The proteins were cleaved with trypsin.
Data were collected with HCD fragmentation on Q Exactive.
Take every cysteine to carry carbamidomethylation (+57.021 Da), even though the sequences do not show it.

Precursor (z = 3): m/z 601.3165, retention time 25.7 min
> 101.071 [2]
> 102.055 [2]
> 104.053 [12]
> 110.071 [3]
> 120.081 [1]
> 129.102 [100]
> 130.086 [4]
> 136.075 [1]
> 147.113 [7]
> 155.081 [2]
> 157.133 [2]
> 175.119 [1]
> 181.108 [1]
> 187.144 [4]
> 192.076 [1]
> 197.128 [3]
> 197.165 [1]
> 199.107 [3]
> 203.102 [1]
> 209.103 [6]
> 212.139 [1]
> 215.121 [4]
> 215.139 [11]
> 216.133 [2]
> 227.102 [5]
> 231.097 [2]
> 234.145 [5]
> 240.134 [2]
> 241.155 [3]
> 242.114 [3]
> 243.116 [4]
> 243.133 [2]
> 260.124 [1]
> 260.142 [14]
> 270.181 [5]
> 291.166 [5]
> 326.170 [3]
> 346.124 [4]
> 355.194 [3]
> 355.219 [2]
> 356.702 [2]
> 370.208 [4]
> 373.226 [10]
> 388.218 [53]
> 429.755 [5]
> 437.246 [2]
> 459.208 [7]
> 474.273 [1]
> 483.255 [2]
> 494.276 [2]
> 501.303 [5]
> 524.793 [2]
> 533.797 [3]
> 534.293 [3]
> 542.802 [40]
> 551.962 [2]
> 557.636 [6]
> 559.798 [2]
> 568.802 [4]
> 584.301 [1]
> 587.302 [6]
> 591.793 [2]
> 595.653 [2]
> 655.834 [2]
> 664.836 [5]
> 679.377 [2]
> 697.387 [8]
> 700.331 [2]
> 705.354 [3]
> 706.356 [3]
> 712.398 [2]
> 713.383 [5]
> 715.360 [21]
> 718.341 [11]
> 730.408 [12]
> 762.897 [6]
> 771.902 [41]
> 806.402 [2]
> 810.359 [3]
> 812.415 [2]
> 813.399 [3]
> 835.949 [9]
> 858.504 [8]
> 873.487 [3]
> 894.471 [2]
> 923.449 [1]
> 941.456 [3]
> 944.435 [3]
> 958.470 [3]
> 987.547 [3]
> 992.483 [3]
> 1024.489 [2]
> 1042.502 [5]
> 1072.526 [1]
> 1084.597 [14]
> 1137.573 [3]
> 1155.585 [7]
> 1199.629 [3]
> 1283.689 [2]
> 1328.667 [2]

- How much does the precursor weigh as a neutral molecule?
  In daltons, 1800.928, from (m/z − 1.00728) × 3.

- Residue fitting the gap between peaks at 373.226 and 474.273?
  The step is 101.047; threonine (T) has residue mass 101.048 and matches it.

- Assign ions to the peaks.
  y1 +K (147.113), y2 +S (234.145), y3 +G (291.166), y4 +P (388.218), y5 +L (501.303), y7 +QT (730.408), y8 +K (858.504), y8++ (429.755), y9 +E (987.547), y9++ (494.276), y10 +P (1084.597), y10++ (542.802), y11 +D (1199.629), y12 +E (1328.667), y12++ (664.836), y13++ +T (715.360), y14++ +L (771.902), y15++ +K (835.949), y15+++ (557.636), b2 +MK (260.142), b3 +L (373.226), b4 +T (474.273), b6 +ED (718.341), b8 +PE (944.435), b9 +K (1072.526), y1-H2O (129.102), y1-NH3 (130.086), y2-H2O (216.133), y4-H2O (370.208), y7-H2O (712.398), y7-NH3 (713.383), y7-H2O++ (356.702), y10-H2O++ (533.797), y10-NH3++ (534.293), y12-H2O++ (655.834), y13-H2O++ (706.356), y14-H2O++ (762.897), b2-NH3 (243.116), b3-H2O (355.219), b6-H2O (700.331), b10-H2O++ (591.793), int PG (155.081), int LT-CO (187.144), int LT-H2O (197.128), int PE-CO (199.107), int TE-CO (203.102), int LT (215.139), int PE (227.102), int TE (231.097), int PGS (242.114), int TED (346.124), int PEK (355.194), int LTED (459.208), int PEKQ (483.255), int PEKQT (584.301), int PEKQTL (697.387), Imm-Q (101.071), Imm-E (102.055), Imm-M (104.053)

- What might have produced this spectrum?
  1. MKLTEDPEKQTLPGSK, near certain, 99%